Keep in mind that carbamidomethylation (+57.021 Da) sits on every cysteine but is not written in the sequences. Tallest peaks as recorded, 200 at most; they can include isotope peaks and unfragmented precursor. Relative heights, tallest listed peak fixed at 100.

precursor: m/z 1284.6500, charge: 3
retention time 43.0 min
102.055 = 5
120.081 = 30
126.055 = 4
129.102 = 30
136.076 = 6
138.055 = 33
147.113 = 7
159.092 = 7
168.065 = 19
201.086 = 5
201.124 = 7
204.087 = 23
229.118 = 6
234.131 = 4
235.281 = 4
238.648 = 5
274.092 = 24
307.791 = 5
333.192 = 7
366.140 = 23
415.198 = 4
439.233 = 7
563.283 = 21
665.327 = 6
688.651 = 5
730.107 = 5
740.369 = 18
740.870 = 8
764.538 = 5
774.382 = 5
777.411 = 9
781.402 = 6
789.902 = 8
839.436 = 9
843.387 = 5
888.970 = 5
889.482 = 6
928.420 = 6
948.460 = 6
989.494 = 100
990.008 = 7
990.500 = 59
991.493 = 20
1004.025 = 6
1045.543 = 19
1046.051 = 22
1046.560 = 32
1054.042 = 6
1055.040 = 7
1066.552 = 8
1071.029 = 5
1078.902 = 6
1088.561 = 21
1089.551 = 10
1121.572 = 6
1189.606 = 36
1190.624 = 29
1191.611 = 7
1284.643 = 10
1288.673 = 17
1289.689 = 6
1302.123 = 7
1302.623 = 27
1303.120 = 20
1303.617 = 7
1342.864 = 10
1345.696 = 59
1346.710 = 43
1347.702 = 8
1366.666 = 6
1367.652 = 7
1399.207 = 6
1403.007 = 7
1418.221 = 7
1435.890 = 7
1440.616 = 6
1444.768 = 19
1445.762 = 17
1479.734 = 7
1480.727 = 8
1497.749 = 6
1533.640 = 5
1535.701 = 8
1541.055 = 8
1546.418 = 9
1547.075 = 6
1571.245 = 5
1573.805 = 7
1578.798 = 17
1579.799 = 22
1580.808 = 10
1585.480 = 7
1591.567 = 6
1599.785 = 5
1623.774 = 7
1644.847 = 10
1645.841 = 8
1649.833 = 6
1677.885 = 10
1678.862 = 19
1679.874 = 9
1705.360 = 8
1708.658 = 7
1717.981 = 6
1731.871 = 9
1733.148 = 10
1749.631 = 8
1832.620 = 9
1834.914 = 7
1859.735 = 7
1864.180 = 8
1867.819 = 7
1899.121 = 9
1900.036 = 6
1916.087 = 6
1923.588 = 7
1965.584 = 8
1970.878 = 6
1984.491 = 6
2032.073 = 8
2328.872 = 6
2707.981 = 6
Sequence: (+42.01)-SYFPETWIWELVAVNSSGVAEVGVTVPDTITEWK
P(correct): 90%
Competing matches: -
Modifications: acetylation on the N-terminus
Elemental formula: C180H263N39O55
Theoretical neutral mass: 3850.8982 Da
Error: +7.8 ppm
Share of listed intensity explained: 38%
Protein: Pregnancy zone protein (PZP, P20742)
Protein positions: 739-772
Protein's organism: Homo sapiens
Assigned peaks: 102.055 a1, 120.081 immonium F, 129.102 y1-H2O, 136.076 immonium Y, 147.113 y1, 159.092 immonium W, 333.192 y2, 563.283 y4, 777.411 y6, 989.494 y8, 990.500 y8 M+1, 1088.561 y9, 1121.572 y22-NH3++, 1189.606 y10, 1284.643 precursor+++, 1288.673 y11, 1345.696 y12, 1346.710 y12 M+1, 1347.702 y12 M+2, 1444.768 y13, 1445.762 y13 M+1, 1573.805 y14, 1644.847 y15, 1645.841 y15 M+1, 1649.833 y30-NH3++

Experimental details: In terms of species, the sample is from Homo sapiens. Conditions of this sample: material: blood plasma; clinical group: obesity; extract: undepleted plasma digest. The digesting enzyme was trypsin. The technique used to fragment the peptides was HCD.